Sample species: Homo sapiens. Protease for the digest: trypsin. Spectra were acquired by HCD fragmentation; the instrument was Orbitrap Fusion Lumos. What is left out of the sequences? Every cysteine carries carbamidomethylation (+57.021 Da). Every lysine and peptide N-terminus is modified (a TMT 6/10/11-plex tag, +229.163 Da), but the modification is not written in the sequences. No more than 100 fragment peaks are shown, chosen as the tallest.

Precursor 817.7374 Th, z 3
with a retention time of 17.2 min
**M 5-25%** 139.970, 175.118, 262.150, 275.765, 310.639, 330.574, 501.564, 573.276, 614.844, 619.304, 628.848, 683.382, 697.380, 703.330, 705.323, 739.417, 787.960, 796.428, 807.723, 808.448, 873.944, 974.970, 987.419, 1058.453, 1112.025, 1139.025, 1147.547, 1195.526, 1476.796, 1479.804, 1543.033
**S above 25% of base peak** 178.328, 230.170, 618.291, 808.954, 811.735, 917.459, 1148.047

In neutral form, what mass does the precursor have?
2450.190 Da, the result of (m/z minus 1.00728) times 3.

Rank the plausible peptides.
- GSEDSPPKHAGNNESHSSR (99%)

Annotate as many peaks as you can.
175.118 = y1 | 262.150 = y2 | 573.276 = y5 | 987.419 = y9 | 1058.453 = y10 | 1195.526 = y11 | 873.944 = y14++ | 917.459 = y15++ | 974.970 = y16++ | 618.291 = b4 | 705.323 = b5 | 628.848 = b8++ | 697.380 = b9++ | 811.735 = precursor-H2O+++ | 230.170 = intact tag

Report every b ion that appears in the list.
b4, b5, b8 and b9.